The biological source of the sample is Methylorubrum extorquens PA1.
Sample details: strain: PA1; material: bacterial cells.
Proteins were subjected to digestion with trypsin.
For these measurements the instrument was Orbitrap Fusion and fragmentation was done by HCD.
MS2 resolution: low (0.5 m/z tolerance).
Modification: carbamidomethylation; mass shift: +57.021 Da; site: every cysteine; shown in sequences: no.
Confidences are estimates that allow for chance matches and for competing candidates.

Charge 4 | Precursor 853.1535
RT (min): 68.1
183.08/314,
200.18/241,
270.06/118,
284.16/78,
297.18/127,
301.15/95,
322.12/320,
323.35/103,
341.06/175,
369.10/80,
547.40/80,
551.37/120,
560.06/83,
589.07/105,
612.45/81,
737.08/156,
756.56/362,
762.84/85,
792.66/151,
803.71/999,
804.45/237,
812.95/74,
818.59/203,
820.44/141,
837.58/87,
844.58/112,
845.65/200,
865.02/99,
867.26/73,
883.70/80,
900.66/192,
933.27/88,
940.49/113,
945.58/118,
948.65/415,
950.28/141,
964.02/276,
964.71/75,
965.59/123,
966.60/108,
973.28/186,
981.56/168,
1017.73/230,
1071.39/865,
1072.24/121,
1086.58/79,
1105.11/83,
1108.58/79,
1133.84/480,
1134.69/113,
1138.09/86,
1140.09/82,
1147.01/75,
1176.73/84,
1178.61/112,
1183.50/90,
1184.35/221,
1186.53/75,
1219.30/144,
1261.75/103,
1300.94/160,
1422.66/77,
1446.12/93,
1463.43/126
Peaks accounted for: 322.12 [y2 +FR]; 837.58 [y7]; 950.28 [y8 +L]; 1176.73 [y10 +PE]; 589.07 [y10²⁺]; 1105.11 [y20²⁺]; 737.08 [y20³⁺]; 1133.84 [y21²⁺ +G]; 812.95 [y23³⁺ +AV]; 867.26 [y24³⁺ +Y]; 200.18 [b2 +AQ]; 297.18 [b3 +P]; 964.02 [b20²⁺]; 1422.66 [b29²⁺]; 820.44 [y7-NH3]; 183.08 [b2-NH3]; 1108.58 [b23-H2O²⁺]; 1183.50 [b13-H2O or y22²⁺]
Candidate: AQPGDVGSVYAVGSEEGGHEAVHPELGTLEDFR
Assignment confidence: 90%
Formula: C147H221N41O53; Calculated mass: 3408.5858 Da; Precursor mass error: -0.3 ppm; Matched intensity: 27%; Protein match: Alpha-1,4-glucan:maltose-1-phosphate maltosyltransferase (glgE, A0A1S1P9N9); Residues: 731-763